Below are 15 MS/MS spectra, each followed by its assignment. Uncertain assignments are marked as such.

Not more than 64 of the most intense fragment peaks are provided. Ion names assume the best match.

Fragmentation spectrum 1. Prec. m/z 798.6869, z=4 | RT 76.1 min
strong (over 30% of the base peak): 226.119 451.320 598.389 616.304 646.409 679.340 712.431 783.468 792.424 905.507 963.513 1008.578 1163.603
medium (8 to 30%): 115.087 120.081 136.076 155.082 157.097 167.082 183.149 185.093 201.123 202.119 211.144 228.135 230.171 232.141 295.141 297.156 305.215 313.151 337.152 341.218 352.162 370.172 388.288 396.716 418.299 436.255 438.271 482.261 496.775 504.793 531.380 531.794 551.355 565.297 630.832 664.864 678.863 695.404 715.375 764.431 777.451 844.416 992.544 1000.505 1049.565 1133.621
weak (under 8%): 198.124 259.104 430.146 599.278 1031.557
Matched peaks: 451.320: y1; 598.389: y2; 712.431: y3; 783.468: y4; 1008.578: y6; 504.793: y6^2; 436.255: b1; 565.297: b2; 679.340: b3; 792.424: b4; 905.507: b5; 992.544: b6; 1049.565: b7; 1163.603: b8; 695.404: y3-17; 1031.557: b7-18; 764.431: a4; 155.082: int. GP; 157.097: int. PS-28; 167.082: int. PS-18; 183.149: int. PL-28; 185.093: int. PS; 198.124: int. QP-28; 201.123: int. LS; 211.144: int. PL; 226.119: int. QP; 228.135: int. NI; 259.104: int. SGN; 295.141: int. PSQ-18; 297.156: int. PQA; 313.151: int. PSQ; 341.218: int. NIL; 370.172: int. GPSQ; 438.271: int. NPLL; 551.355: int. PLLNL; 120.081: imm(F); 305.215: intact tag
Interpretation: (tmtpro)-MENILSGNPLLNLTGPSQPQANFK(tmtpro) - 99%
Monoisotopic mass: 3190.7306 Da | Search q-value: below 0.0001 | Residues the ladder does not order: P9-Q18, P19-Q20

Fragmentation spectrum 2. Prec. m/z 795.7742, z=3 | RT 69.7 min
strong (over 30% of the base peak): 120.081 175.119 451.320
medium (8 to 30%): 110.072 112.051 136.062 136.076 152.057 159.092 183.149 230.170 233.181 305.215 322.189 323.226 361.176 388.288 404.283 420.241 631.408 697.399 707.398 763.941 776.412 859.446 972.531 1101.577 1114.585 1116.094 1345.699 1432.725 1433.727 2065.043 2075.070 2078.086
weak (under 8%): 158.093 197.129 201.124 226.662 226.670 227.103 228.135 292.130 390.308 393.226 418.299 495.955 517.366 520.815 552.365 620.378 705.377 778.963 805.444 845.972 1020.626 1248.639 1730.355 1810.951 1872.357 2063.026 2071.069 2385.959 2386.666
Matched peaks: 175.119: y1; 859.446: y6; 972.531: y7; 1101.577: y8; 1248.639: y9; 1345.699: y10; 1432.725: y11; 420.241: b1; 520.815: b4^2; 707.398: b7^2; 763.941: b8^2; 158.093: y1-17; 120.081: imm(F); 136.076: imm(Y); 305.215: intact tag; 1433.727: y11 13C
Interpretation: (tmtpro)-DK(tmtpro)TSPFELYQFFVR - 99%
Monoisotopic mass: 2384.3026 Da | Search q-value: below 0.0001 | Residues the ladder does not order: K2-T3, Y9-V13

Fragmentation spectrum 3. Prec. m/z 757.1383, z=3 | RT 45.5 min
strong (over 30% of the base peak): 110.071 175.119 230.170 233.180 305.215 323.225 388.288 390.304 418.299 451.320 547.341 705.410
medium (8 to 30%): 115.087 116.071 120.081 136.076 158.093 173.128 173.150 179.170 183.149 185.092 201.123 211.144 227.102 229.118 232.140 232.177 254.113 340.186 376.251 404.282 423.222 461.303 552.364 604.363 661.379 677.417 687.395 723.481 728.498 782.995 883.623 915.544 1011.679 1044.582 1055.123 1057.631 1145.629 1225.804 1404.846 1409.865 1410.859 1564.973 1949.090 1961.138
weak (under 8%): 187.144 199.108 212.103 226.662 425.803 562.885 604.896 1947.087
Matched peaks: 451.320: y1; 883.623: y2; 1011.679: y3; 562.885: y4^2; 1225.804: y5; 1564.973: y8; 782.995: y8^2; 418.299: b1; 547.341: b2; 604.363: b3; 705.410: b4; 915.544: b6; 1044.582: b7; 1145.629: b8; 604.896: y5-17^2; 687.395: b4-18; 390.304: a1; 677.417: a4; 340.186: int. PLE; 305.215: intact tag
Interpretation: (tmtpro)-IEGTPLETIQK(tmtpro)K(tmtpro) - 99%
Monoisotopic mass: 2268.3875 Da | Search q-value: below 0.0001 | Residues the ladder does not order: P5-L6

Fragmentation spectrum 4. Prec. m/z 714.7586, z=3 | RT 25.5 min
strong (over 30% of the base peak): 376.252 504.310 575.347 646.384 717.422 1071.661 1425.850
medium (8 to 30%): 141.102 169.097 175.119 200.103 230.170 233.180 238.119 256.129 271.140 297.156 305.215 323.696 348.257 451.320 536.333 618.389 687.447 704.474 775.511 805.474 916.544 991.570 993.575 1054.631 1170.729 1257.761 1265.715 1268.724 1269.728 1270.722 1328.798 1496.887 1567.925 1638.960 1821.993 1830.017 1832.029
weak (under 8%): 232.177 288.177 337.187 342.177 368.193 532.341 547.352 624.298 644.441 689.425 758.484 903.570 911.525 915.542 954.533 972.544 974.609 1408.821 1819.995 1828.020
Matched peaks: 175.119: y1; 704.474: y3; 775.511: y4; 903.570: y5; 974.609: y6; 1071.661: y7; 536.333: y7^2; 1170.729: y8; 1257.761: y9; 1328.798: y10; 1425.850: y11; 1496.887: y12; 1567.925: y13; 1638.960: y14; 376.252: b1; 504.310: b2; 575.347: b3; 646.384: b4; 717.422: b5; 972.544: b8; 687.447: y3-17; 758.484: y4-17; 1054.631: y7-17; 1408.821: y11-17; 954.533: b8-18; 348.257: a1; 547.352: a3; 618.389: a4; 689.425: a5; 141.102: int. AP-28; 169.097: int. AP; 200.103: int. QA; 238.119: int. PAS-18; 256.129: int. PAS; 271.140: int. QAA; 297.156: int. PAQ; 342.177: int. QAAA; 368.193: int. PAQA; 305.215: intact tag
Interpretation: (tmtpro)-AQAAAPASVPAQAPK(tmtpro)R - 99%
Monoisotopic mass: 2141.2566 Da | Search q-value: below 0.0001 | Residues the ladder does not order: P14-K15

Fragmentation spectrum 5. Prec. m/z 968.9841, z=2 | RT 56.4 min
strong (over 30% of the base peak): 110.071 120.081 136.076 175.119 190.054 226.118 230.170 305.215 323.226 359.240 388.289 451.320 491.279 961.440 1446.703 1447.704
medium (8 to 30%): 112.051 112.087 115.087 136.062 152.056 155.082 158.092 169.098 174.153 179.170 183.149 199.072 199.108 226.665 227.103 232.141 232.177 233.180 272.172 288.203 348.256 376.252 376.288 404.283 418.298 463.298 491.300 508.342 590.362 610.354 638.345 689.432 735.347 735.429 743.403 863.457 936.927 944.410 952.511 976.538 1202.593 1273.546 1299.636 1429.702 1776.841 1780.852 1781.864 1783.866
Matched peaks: 175.119: y1; 288.203: y2; 359.240: y3; 735.347: y7; 961.440: y9; 1202.593: y12; 1299.636: y13; 1446.703: y14; 376.252: b1; 491.279: b2; 638.345: b3; 863.457: b6; 976.538: b7; 158.092: y1-17; 944.410: y9-17; 348.256: a1; 610.354: a3; 226.118: int. PAG; 112.087: imm(R-17); 120.081: imm(F); 305.215: intact tag; 1447.704: y14 13C
Interpretation: (tmtpro)-ADFPAGIPECGTDALR - 99%
Monoisotopic mass: 1935.9685 Da | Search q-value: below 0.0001 | Residues the ladder does not order: A5-G6, P8-E9, C10-D13

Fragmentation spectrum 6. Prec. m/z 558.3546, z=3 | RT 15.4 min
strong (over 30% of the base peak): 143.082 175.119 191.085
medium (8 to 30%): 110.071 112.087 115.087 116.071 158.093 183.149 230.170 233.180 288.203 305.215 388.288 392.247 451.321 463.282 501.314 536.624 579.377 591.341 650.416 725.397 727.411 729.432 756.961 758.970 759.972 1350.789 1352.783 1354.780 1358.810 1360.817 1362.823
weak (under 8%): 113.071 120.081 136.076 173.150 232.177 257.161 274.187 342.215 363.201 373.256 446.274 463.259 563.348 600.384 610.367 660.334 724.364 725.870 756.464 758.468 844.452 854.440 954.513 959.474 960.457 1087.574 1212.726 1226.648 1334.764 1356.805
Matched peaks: 451.321: y1; 579.377: y2; 650.416: y3; 392.247: b1; 463.282: b2; 591.341: b3; 563.348: a3; 305.215: intact tag
Interpretation: (tmtpro)-SAQK(tmtpro)AQK(tmtpro) - 90%
Monoisotopic mass: 1672.0453 Da | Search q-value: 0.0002 | Residues the ladder does not order: none

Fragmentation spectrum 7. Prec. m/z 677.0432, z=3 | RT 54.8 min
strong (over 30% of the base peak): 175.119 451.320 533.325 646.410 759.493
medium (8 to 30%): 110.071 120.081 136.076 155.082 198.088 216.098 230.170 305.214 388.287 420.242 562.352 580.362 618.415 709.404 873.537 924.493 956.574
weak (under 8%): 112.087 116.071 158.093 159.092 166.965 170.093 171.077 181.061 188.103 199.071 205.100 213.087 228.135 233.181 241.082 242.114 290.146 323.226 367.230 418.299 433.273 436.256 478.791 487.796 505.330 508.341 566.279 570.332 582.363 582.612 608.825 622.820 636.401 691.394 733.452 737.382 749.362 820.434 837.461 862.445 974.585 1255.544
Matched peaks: 451.320: y1; 580.362: y2; 709.404: y3; 837.461: y4; 924.493: y5; 420.242: b1; 533.325: b2; 646.410: b3; 759.493: b4; 873.537: b5; 974.585: b6; 562.352: y2-18; 691.394: y3-18; 820.434: y4-17; 956.574: b6-18; 505.330: a2; 618.415: a3; 188.103: int. NT-28; 198.088: int. NT-18; 216.098: int. NT; 228.135: int. LN; 305.214: intact tag
Interpretation: (tmtpro)-DLLLNTMSQEEK(tmtpro) - 99%
Monoisotopic mass: 2028.1058 Da | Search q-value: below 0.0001 | Residues the ladder does not order: none

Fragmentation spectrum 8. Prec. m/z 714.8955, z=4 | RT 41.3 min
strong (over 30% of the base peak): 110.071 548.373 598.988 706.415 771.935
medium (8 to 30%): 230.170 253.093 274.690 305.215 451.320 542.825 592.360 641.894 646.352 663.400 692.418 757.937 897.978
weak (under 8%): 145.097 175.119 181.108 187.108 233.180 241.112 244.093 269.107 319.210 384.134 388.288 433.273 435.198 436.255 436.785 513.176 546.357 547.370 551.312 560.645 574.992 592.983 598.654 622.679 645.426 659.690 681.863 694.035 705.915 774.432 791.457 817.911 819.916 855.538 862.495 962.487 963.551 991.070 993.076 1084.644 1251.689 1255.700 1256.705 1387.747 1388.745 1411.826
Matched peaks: 451.320: y1; 548.373: y2; 274.690: y2^2; 663.400: y3; 791.457: y4; 862.495: y5; 963.551: y6; 433.273: b1; 546.357: b2; 645.426: b3; 436.785: b5^2; 1084.644: b7; 542.825: b7^2; 592.360: b8^2; 641.894: b9^2; 1411.826: b10; 706.415: b10^2; 771.935: b11^2; 560.645: b12^3; 897.978: b13^2; 598.988: b13^3; 774.432: y4-17; 855.538: b5-17; 241.112: int. MH-28; 244.093: int. QD; 253.093: int. HD; 269.107: int. MH; 384.134: int. MHD; 513.176: int. EMHD; 110.071: imm(H); 305.215: intact tag
Interpretation: (tmtpro)-QLVARPDVVEMHDVTAQDPK(tmtpro) - 99%
Monoisotopic mass: 2855.5461 Da | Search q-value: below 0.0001 | Residues the ladder does not order: A4-R5, P6-D7

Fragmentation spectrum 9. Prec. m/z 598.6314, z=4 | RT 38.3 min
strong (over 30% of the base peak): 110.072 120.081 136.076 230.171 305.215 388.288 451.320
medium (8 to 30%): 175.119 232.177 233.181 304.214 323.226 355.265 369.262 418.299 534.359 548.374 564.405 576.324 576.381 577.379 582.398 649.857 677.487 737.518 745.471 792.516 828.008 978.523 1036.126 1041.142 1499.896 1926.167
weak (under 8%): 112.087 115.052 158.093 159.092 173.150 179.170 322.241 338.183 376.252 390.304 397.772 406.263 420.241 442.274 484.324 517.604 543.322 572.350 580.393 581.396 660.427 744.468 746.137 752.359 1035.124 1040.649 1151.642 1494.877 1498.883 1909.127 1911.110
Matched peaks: 451.320: y1; 564.405: y2; 677.487: y3; 792.516: y4; 828.008: y9^2; 737.518: b1; 369.262: b1^2; 572.350: b7^3; 305.215: intact tag
Interpretation: (tmtpro)-K(tmtpro)PMTTK(tmtpro)DLLK(tmtpro) - 90%
Monoisotopic mass: 2390.5077 Da | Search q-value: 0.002 | Residues the ladder does not order: P2-K6

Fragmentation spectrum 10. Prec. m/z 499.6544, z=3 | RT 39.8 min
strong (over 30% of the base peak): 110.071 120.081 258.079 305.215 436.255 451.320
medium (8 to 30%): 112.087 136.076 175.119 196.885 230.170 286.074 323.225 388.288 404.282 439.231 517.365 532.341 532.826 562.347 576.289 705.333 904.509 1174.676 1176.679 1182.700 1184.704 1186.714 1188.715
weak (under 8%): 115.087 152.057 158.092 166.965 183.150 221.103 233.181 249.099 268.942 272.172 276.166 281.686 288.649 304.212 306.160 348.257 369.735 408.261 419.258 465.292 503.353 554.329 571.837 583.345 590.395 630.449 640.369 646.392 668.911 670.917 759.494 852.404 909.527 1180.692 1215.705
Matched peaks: 451.320: y1; 304.212: y2^2; 369.735: y3^2; 404.282: b1; 517.365: b2; 630.449: b3; 759.494: b4; 590.395: y2-17; 112.087: imm(R-17); 305.215: intact tag
Interpretation: (tmtpro)-VLLEMRK(tmtpro) - 90%
Monoisotopic mass: 1495.9406 Da | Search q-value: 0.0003 | Residues the ladder does not order: none

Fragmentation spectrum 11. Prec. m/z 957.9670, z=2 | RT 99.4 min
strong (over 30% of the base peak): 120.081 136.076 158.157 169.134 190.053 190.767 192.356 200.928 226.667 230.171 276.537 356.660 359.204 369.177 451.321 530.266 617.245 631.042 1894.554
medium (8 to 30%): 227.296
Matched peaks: 451.321: y1; 190.053: b1
Interpretation: (ac)-M(ox)GVTCVSQM(ox)PVAEGK(tmtpro) - 60%; else another sequence or form - 40%

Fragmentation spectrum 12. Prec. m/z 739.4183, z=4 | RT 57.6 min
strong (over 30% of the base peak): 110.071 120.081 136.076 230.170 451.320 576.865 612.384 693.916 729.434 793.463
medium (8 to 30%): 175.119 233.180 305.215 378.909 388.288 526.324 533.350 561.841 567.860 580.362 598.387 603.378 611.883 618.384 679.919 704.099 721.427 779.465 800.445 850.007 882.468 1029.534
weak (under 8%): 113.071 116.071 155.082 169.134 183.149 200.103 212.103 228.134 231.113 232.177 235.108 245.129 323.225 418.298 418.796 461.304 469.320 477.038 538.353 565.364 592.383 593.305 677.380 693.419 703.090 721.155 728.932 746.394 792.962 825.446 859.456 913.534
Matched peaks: 451.320: y1; 580.362: y2; 825.446: y4; 882.468: y5; 1029.534: y6; 418.796: b2^2; 469.320: b3^2; 533.350: b4^2; 576.865: b5^2; 612.384: b6^2; 693.916: b7^2; 729.434: b8^2; 793.463: b9^2; 850.007: b10^2; 677.380: y3-17; 567.860: b5-18^2; 603.378: b6-18^2; 200.103: int. AQ; 228.134: int. VQ; 235.108: int. AY; 120.081: imm(F); 136.076: imm(Y); 305.215: intact tag
Interpretation: (tmtpro)-K(tmtpro)VTQSAYAQIVQFGMNEK(tmtpro) - 99%
Monoisotopic mass: 2953.6517 Da | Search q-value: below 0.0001 | Residues the ladder does not order: K1-V2, V11-Q12, M15-N16

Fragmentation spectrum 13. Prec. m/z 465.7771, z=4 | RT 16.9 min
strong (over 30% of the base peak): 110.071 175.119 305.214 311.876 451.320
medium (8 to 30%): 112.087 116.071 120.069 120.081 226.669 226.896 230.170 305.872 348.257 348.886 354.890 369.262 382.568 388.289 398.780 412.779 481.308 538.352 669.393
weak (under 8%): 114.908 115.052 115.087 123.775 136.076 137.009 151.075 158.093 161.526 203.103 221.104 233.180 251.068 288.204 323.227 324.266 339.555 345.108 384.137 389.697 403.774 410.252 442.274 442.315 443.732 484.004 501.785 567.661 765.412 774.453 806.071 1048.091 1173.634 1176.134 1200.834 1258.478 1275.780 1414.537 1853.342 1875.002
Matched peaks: 451.320: y1; 538.352: y2; 669.393: y3; 369.262: b1^2; 412.779: b2^2; 481.308: b3^2; 354.890: b4^3; 403.774: b2-18^2; 110.071: imm(H); 305.214: intact tag
Interpretation: (tmtpro)-K(tmtpro)SHTEMSK(tmtpro) - 99%
Monoisotopic mass: 1859.0757 Da | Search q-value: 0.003 | Residues the ladder does not order: none

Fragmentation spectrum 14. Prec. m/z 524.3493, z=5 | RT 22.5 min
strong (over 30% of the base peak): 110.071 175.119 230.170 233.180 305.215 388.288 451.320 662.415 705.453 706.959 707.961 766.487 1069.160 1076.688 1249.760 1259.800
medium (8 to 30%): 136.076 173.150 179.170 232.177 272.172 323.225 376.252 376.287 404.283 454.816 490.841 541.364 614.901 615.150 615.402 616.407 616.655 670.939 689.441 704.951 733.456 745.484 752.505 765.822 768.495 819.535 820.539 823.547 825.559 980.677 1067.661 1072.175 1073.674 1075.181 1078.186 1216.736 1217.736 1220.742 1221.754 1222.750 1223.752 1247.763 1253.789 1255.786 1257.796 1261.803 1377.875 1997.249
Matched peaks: 451.320: y1; 980.677: y3; 490.841: y3^2; 541.364: y4^2; 1377.875: y8; 689.441: y8^2; 376.252: b1; 819.535: b8^2; 305.215: intact tag
Interpretation: (tmtpro)-AK(tmtpro)K(tmtpro)PAGATPK(tmtpro)K(tmtpro) - 90%
Monoisotopic mass: 2616.7122 Da | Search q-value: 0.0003 | Residues the ladder does not order: P4-A7, P9-K10

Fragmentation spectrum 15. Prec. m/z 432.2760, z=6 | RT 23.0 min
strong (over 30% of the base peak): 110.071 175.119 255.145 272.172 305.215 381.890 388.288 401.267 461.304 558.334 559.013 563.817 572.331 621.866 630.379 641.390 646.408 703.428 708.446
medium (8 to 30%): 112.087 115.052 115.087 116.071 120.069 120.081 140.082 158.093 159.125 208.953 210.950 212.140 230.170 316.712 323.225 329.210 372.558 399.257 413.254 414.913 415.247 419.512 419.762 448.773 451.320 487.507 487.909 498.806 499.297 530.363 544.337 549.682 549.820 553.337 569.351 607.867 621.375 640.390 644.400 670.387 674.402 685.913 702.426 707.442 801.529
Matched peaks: 175.119: y1; 272.172: y2; 801.529: y4; 401.267: y4^2; 572.331: b8^2; 381.890: b8^3; 621.866: b9^2; 414.913: b9^3; 559.013: b10^3; 158.093: y1-17; 255.145: y2-17; 329.210: b3-17^2; 413.254: b5-17^2; 448.773: b6-17^2; 498.806: b7-18^2; 499.297: b7-17^2; 563.817: b8-17^2; 112.087: imm(R-17); 305.215: intact tag; 415.247: b9^3 13C
Interpretation: (tmtpro)-RGRPAATEVK(tmtpro)IPK(tmtpro)PR - 90%
Monoisotopic mass: 2587.6220 Da | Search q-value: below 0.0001 | Residues the ladder does not order: R1-E8, P12-K13

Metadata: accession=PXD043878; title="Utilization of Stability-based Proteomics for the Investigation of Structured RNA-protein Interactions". This sample is of Homo sapiens origin. LNCaP nuclear lysates treated with RNA ligands; SPROX, TPP or triple helix pulldown; iFASP digestion, TMT 16-plex labelling, offline C18 cleanup; LC-MS/MS on Orbitrap Exploris 480. The sample: strain: LNCaP; material: nuclear lysate. The protease used was trypsin. Measured on Orbitrap Exploris 480 (HCD).